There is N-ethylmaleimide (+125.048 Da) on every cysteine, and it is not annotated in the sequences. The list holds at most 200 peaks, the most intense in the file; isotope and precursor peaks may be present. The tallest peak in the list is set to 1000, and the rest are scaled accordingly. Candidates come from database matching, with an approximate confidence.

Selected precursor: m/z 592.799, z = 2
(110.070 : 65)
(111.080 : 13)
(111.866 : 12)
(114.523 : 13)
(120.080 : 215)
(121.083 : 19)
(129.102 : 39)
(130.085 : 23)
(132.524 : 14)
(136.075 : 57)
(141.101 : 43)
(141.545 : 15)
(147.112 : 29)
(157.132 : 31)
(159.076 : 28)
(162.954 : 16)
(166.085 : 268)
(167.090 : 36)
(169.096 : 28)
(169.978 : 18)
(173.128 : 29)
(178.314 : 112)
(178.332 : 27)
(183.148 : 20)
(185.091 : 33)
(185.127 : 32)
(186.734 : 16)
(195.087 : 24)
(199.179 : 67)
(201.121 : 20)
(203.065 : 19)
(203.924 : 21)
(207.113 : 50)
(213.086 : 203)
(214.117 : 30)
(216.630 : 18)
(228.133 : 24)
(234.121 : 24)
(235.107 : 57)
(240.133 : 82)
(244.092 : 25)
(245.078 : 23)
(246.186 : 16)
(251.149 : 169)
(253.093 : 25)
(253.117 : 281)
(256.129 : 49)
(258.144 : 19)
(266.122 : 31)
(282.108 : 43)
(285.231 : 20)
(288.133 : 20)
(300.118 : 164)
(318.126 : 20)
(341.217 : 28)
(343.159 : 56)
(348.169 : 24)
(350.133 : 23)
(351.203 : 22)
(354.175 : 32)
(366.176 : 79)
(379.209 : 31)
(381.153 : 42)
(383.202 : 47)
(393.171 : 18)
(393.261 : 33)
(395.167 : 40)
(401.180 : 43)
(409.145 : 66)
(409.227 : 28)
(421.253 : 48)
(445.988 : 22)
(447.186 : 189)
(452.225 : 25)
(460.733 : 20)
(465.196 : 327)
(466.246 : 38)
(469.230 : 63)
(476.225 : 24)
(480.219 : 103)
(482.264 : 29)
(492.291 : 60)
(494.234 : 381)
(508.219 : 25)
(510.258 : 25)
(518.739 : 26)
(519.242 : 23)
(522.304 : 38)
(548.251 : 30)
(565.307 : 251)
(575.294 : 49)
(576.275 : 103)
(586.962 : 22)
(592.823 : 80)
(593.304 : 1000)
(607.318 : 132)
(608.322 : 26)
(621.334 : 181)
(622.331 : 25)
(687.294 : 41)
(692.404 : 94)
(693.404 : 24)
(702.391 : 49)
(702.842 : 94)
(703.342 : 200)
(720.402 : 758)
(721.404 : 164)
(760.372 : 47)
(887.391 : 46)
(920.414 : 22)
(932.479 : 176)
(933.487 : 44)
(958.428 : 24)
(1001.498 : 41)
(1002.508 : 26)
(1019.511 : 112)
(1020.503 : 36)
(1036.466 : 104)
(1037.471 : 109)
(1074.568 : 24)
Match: LIGHAEVPDSF, probability 80%; or LLGHAEVPDSF, probability 15%
Assigned peaks (best match): Imm-H (110.070); Imm-F (120.080); Imm-F 13C (121.083); y(1) (166.085); int(GH-28) (167.090); int(PD-28) (185.091); int(GH) (195.087); a(2) (199.179); int(DS) (203.065); int(PD) (213.086); y(2)-18 (235.107); y(2) (253.117); int(GHA) (266.122); int(PDS-18) (282.108); int(PDS) (300.118); y(3)-18 (350.133); int(IGHA) (379.209); a(4) (393.261); int(GHAE) (395.167); b(8)(2+) (409.227); b(4) (421.253); y(4)-18 (447.186); y(4) (465.196); b(5) (492.291); b(10)(2+) (510.258); b(6) (621.334); a(7) (692.404); a(7) 13C (693.404); b(7)-18 (702.391); b(7) (720.402); b(7) 13C (721.404); b(9) (932.479); b(9) 13C (933.487); y(9) (958.428); b(10)-18 (1001.498); b(10)-18 13C (1002.508); b(10) (1019.511)

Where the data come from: Species listed for the study: Yarrowia lipolytica and Rhodotorula toruloides. Protein cleavage by trypsin. Fragmented using HCD.